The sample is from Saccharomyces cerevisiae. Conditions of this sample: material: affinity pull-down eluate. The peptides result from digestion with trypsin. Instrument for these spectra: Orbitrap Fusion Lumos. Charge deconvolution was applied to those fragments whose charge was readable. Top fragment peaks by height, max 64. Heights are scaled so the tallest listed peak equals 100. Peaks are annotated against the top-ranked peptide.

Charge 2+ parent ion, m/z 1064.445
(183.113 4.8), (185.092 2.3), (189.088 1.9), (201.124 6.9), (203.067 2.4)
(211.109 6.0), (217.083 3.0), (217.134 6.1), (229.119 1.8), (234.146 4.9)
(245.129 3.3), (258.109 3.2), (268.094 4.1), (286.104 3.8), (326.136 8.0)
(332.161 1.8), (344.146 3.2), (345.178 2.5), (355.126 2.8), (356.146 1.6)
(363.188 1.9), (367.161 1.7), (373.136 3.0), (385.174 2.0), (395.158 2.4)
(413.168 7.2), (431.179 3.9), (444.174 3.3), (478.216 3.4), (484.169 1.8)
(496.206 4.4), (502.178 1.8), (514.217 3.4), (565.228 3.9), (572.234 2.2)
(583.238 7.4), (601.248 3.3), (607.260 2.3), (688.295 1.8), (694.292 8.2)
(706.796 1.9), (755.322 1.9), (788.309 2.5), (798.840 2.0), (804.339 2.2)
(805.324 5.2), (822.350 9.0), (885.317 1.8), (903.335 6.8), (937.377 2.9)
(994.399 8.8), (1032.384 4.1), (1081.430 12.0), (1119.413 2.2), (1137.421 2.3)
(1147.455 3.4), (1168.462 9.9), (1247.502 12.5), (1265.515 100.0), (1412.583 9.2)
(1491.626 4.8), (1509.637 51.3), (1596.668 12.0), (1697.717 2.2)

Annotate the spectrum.
y2 234.146, y3 363.188, y4 478.216, y5 607.260, y6 694.292, y7 822.350, y8 937.377, y9 994.399, y10 1081.430, y11 1168.462, y12 1265.515, y13 1412.583, y13^2 706.796, y14 1509.637, y14^2 755.322, y15 1596.668, y15^2 798.840, y16 1697.717, b2 229.119, b3 344.146, b4 431.179, y3-H2O 345.178, y7-H2O 804.339, y7-NH3 805.324, y12-H2O 1247.502, y14-H2O 1491.626, b2-H2O 211.109, b3-H2O 326.136, b4-H2O 413.168, b5-H2O 514.217, b6-H2O 601.248, a2 201.124, internal SP 185.092, internal ST 189.088, internal DS 203.067, internal SE 217.083, internal PF-CO 217.134, internal PF 245.129, internal SPF 332.161, internal PSSGD 444.174, internal PSSGDQ 572.234

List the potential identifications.
EVDSTSPFPSSGDQSEDESK
Reliability: confident, 99%
Alternatives: n/a

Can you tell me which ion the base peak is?
The peak at m/z 1265.515 belongs to y12, i.e. the last 12 residues (PSSGDQSEDESK), charge 1+.

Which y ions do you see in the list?
y2, y3, y4, y5, y6, y7, y8, y9, y10, y11, y12, y13, y14, y15 and y16.

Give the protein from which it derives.
Nucleoporin NUP159 (NUP159, P40477), residues 660 to 679.